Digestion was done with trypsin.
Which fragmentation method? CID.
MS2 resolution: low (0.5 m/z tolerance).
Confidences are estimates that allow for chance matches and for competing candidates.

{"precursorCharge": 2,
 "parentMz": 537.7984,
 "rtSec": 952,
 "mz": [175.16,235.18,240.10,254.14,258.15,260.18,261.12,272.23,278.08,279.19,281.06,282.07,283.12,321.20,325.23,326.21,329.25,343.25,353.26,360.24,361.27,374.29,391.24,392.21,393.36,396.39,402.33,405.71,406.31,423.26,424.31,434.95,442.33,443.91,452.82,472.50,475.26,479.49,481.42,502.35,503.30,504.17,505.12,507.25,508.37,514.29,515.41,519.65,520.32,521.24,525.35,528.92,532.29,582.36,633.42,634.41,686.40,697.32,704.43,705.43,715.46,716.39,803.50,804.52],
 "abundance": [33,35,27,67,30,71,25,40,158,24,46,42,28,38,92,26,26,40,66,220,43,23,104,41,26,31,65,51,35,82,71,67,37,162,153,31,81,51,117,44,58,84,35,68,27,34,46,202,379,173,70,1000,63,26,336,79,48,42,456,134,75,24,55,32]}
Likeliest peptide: LGTVATGN(+0.98)GKR
Estimated confidence: firm
Molecular formula: C44H79N15O16
Matched intensity: 58%
Cleavages seen: 9 of 10
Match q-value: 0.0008
From protein: TldD protein (SAMN02745229_00647, A0A1M5TXM7)
Location: 341-351
Species: Butyrivibrio fibrisolvens
Measured neutral mass: 1073.582 Da
Residues the ladder does not order: G9-K10
What each peak is: {"528.92": "precursor-H2O^2+", "704.43": "y7", "633.42": "y6", "360.24": "y3", "443.91": "y9-H2O^2+", "452.82": "y9^2+", "705.43": "y7 isotope", "481.42": "y10^2+", "475.26": "y4", "634.41": "y6 isotope", "715.46": "b8", "525.35": "b6-H2O", "254.14": "b3-H2O", "353.26": "b4-H2O", "532.29": "y5", "803.50": "y8", "686.40": "y7-H2O", "361.27": "y3 isotope", "697.32": "b8-H2O", "272.23": "b3", "442.33": "b5", "175.16": "y1", "804.52": "y8 isotope", "582.36": "b7-H2O", "716.39": "b8 isotope"}